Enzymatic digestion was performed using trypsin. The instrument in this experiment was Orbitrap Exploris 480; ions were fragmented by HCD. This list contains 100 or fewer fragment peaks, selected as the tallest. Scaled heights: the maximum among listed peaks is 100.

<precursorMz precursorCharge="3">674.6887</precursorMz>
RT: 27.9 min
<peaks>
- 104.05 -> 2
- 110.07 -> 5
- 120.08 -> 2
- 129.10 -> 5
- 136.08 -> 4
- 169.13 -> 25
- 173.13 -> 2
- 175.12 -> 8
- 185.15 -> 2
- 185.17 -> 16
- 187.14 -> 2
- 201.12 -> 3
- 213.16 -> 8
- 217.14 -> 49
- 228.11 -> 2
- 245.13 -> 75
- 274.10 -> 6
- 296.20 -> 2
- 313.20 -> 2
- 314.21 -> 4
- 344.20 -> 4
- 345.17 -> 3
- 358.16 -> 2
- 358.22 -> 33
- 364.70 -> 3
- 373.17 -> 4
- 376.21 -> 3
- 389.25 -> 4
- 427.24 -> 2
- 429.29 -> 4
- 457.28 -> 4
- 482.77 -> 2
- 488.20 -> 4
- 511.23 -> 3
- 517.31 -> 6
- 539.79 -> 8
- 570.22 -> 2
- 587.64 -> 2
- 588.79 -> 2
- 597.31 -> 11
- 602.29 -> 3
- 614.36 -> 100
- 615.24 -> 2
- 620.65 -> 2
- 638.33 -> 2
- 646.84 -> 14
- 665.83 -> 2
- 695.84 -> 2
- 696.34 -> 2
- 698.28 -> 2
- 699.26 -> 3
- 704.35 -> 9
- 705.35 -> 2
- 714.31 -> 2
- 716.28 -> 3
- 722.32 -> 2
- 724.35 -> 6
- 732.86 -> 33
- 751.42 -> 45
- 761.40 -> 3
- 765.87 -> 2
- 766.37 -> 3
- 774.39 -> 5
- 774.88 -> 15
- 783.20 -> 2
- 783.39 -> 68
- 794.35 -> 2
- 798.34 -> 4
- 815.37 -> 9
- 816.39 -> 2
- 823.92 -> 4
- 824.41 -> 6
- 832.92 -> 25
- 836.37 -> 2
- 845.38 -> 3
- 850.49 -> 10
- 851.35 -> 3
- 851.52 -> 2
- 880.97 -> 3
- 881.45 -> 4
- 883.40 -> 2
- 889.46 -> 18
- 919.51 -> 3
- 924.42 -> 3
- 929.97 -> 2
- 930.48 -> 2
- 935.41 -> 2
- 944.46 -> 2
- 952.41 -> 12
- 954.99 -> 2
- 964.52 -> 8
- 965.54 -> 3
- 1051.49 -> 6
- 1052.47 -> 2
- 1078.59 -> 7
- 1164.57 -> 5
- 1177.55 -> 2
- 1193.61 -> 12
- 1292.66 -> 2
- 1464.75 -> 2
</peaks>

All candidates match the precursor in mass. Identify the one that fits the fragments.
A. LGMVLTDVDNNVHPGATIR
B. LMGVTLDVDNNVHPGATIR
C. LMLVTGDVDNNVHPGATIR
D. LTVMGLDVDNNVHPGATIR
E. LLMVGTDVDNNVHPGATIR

LMLVTGDVDNNVHPGATIR, labeled C. Matched ions (b and y): 17 for A, 19 for B, 24 for C, 18 for D and 21 for E.

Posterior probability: 0.99
Annotation:
104.05,imm M
110.07,imm H
173.13,int. VT-CO
175.12,y1
185.17,int. LV-CO
201.12,int. VT
213.16,int. LV
217.14,a2
245.13,b2
274.10,int. TGD
296.20,int. LVT-H2O
314.21,int. LVT
344.20,int. MLV
358.22,b3
373.17,int. VTGD
376.21,y7^2
389.25,y3
429.29,a4
457.28,b4
482.77,y9^2
517.31,y5
539.79,y10^2
588.79,y11-NH3^2
597.31,y11^2
614.36,y6
638.33,y12-NH3^2
646.84,y12^2
695.84,b13-H2O^2
696.34,b13-NH3^2
704.35,y13^2
724.35,y14-NH3^2
732.86,y14^2
751.42,y7
774.39,y15-H2O^2
774.88,y15-NH3^2
783.39,y15^2
823.92,y16-H2O^2
824.41,y16-NH3^2
832.92,y16^2
850.49,y8
889.46,y17^2
954.99,y18^2
964.52,y9
1078.59,y10
1193.61,y11
1292.66,y12